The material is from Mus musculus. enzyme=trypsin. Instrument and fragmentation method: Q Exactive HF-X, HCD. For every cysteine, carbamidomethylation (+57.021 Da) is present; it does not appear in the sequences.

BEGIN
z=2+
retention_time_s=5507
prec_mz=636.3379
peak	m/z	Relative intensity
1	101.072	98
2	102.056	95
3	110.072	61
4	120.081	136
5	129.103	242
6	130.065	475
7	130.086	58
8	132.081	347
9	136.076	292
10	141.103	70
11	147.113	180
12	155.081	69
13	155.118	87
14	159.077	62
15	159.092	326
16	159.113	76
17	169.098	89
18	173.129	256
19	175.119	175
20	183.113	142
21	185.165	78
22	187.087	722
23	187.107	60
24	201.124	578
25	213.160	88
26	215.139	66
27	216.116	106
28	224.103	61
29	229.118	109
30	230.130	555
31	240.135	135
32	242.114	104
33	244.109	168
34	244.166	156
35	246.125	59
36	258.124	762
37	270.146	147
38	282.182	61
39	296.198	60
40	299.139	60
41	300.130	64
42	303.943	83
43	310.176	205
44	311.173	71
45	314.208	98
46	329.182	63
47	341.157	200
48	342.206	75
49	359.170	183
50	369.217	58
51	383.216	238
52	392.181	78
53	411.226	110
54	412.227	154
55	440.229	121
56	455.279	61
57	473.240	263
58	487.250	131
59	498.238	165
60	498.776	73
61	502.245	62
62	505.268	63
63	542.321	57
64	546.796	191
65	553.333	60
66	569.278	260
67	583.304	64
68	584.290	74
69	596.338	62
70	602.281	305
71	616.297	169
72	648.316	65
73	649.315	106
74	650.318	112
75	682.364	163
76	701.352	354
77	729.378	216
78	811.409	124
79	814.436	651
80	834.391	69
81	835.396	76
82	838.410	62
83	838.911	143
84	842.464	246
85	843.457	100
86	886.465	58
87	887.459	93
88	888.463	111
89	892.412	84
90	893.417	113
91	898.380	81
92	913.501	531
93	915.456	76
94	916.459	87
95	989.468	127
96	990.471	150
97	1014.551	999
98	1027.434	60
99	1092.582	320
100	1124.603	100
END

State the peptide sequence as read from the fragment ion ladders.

The 2+ precursor at m/z 636.3379 corresponds to a neutral mass of 1270.661 Da.

Here is the y series, read from the C-terminus and starting from water plus a proton (19.018):
y1 147.113: +128.095 = K
y2 310.176: +163.063 = Y
y3 473.240: +163.064 = Y
y4 602.281: +129.041 = E
y5 701.352: +99.071 = V
y6 814.436: +113.084 = L/I
y7 913.501: +99.065 = V
y8 1014.551: +101.050 = T
From the final y ion to the full peptide (MH+): 257.12 = a gap (could be A + W, or E + Q, in either order)

b ladder (N-terminus first), start = proton (1.007):
b2 258.124: +257.117 = a gap (could be A + W, or E + Q, in either order)
b3 359.170: +101.046 = T

Reading, N- to C-terminus: [257.117 Da]TVLVEYYK (unresolved stretches are given as masses). L = Leu or Ile.

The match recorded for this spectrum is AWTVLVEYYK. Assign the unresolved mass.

Gap 257.117 -> AW (257.116)
Its calculated mass is 1270.660 Da, and the precursor gives 1270.661.

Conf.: high, 99%
Annotated peaks: immonium E (102.06), y(1)-H2O (129.10), y(1)-NH3 (130.09), immonium Y (136.08), y(1) (147.11), immonium W (159.09), a(2) (230.13), b(2) (258.12), int(TVL-H2O) (296.20), y(2) (310.18), int(TVL) (314.21), b(3)-H2O (341.16), b(3) (359.17), int(VEY) (392.18), b(4)-H2O (440.23), y(3) (473.24), y(8)-H2O^2 (498.78), int(LVEY) (505.27), y(4) (602.28), y(5) (701.35), y(6) (814.44), y(7) (913.50), y(8) (1014.55)